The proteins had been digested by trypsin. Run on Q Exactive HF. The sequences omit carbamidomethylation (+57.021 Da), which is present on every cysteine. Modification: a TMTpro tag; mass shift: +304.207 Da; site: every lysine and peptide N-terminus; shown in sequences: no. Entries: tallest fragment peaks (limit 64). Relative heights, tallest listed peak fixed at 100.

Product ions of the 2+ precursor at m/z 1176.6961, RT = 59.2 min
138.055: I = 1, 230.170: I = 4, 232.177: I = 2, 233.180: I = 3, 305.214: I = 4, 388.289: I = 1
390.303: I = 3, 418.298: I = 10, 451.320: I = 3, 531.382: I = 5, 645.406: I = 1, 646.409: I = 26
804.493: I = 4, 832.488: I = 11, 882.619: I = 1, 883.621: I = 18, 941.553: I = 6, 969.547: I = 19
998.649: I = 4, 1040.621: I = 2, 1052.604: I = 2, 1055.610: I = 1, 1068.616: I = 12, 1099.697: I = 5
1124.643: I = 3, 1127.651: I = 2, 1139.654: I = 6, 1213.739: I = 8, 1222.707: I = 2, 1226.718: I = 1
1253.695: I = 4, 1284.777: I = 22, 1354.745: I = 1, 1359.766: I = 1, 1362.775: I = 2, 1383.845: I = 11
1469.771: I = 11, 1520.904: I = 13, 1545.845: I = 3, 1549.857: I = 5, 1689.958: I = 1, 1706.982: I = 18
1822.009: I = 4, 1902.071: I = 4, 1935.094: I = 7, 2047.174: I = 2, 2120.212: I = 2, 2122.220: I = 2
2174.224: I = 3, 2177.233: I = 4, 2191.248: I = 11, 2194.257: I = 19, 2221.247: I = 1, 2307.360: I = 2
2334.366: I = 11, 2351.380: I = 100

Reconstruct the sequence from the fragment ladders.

Precursor (2+) at m/z 1176.6961: neutral mass 2351.378 Da.

We read the y series from the C-terminus, starting from water plus a proton (19.018):
y1 451.320: +432.302 = K(+304.21)
y2 883.621: +432.301 = K(+304.21)
y3 998.649: +115.028 = D
y4 1099.697: +101.048 = T
y5 1213.739: +114.042 = N
y6 1284.777: +71.038 = A
y7 1383.845: +99.068 = V
y8 1520.904: +137.059 = H
y9 1706.982: +186.078 = W
y10 1822.009: +115.027 = D
y11 1935.094: +113.085 = L/I
From the last y ion to the whole peptide (MH+): 417.29 = L/I with the terminal +304.21

The b-ion series, read from the N-terminus, with a start of 1.007 (one proton):
b1 418.298: +417.291 = L/I with the terminal +304.21
b2 531.382: +113.084 = L/I
b3 646.409: +115.027 = D
b4 832.488: +186.079 = W
b5 969.547: +137.059 = H
b6 1068.616: +99.069 = V
b7 1139.654: +71.038 = A
b8 1253.695: +114.041 = N
b9 1354.745: +101.050 = T
b10 1469.771: +115.026 = D
b11 1902.071: +432.300 = K(+304.21)
What is left from the last b ion to MH+ less water: 432.30 = K(+304.21)

The matched peptide is ILDWHVANTDKK, calculated mass 2351.378 Da. These steps cannot tell L from I.

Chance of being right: 99%
Annotation: 451.320: y1, 883.621: y2, 998.649: y3, 1099.697: y4, 1213.739: y5, 1284.777: y6, 1383.845: y7, 1520.904: y8, 1706.982: y9, 1822.009: y10, 1935.094: y11, 418.298: b1, 531.382: b2, 646.409: b3, 832.488: b4, 969.547: b5, 1068.616: b6, 1139.654: b7, 1253.695: b8, 1354.745: b9, 1469.771: b10, 1902.071: b11, 1689.958: y9-NH3, 390.303: a1, 804.493: a4, 941.553: a5, 1040.621: a6, 305.214: cleaved tag